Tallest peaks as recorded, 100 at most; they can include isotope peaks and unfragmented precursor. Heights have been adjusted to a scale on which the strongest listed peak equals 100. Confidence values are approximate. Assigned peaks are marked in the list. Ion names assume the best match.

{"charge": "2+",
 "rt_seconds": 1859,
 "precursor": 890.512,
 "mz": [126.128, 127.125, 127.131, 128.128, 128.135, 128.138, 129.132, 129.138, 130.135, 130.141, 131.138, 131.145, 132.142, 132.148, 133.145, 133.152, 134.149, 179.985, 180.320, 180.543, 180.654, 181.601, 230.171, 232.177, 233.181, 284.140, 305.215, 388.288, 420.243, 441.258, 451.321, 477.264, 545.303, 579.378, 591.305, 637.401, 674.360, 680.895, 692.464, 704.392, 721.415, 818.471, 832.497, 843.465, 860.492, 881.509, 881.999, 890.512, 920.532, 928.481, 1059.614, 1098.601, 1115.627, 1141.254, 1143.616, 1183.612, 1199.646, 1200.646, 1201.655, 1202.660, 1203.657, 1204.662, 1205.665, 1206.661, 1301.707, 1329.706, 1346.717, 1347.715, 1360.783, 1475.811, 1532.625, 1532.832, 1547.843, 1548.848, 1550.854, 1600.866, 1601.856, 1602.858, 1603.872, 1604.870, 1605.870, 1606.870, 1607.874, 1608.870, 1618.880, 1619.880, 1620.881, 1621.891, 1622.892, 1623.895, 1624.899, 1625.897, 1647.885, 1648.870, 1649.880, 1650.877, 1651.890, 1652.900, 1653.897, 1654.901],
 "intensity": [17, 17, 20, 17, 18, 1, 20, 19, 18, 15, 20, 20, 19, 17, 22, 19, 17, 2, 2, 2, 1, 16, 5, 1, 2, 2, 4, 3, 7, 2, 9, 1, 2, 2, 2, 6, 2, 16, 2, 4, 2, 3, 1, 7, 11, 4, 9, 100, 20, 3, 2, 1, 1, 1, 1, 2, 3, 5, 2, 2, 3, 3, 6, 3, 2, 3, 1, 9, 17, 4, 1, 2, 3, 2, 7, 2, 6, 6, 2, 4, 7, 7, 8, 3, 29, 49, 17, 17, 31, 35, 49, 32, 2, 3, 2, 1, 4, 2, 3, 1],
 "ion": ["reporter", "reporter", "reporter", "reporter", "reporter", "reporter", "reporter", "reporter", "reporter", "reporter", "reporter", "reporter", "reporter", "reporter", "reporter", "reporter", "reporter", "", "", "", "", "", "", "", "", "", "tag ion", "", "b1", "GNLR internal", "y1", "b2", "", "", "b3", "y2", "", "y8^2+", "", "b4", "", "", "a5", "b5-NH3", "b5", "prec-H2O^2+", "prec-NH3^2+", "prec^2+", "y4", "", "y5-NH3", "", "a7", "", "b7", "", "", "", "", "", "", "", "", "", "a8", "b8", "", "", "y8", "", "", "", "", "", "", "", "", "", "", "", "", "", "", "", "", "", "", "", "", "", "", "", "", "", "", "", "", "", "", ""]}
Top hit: (+304.21)-DGNLRPWWK(+304.21) 0.99
Elemental formula: C71[13C]14H128N18[15N]4O19; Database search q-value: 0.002; Protein: Endothelin-converting enzyme 1 (Ece1, Q4PZA2); Position in protein: 622-630; Residues the ladder does not order: P6-W7

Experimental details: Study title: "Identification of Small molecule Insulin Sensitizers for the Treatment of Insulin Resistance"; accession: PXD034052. The sample material stems from Mus musculus. Experimental condition: multiplex: pooled TMTpro-16plex channels of mixed experimental conditions. Proteolysis: trypsin. The spectra come from Orbitrap Eclipse, and fragmentation was by HCD.